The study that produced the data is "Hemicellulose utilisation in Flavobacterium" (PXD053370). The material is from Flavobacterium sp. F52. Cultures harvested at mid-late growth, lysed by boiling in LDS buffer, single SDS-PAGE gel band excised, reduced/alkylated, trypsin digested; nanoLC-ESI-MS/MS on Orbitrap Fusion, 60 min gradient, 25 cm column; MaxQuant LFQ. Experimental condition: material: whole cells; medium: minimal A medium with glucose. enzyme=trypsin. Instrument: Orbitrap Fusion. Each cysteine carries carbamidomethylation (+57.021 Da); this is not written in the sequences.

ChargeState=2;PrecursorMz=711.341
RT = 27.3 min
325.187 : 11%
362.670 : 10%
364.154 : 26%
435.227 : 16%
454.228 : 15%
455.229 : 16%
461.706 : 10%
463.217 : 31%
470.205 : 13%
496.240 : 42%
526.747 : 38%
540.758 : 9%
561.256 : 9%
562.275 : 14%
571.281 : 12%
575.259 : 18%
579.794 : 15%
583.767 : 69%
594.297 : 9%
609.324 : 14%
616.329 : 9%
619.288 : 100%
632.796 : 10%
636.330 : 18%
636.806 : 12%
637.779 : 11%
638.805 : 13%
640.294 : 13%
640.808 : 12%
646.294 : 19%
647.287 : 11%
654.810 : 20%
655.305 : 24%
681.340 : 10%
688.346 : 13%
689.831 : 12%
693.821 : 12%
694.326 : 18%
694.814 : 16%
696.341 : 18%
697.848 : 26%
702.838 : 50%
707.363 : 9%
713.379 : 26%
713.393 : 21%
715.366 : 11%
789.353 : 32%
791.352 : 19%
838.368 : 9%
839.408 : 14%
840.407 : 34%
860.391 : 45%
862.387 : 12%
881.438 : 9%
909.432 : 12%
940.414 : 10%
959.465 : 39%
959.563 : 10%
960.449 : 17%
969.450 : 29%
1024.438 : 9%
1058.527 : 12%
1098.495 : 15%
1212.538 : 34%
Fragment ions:
- 463.217: b4
- 594.297: y12-H2O++
- 789.353: y8
- 860.391: y9
- 959.465: y10
- 1058.527: y11
Proposed sequence: TDFVVAGDNMGPAK
P(correct): 0.90
Modifications: none
Intensity explained: 13%
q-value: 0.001
Protein: DNA ligase (ligA, A0ABY0LRL3)
Measured neutral mass: 1420.667 Da
Stretches of unproven order: T1-F3, G7-K14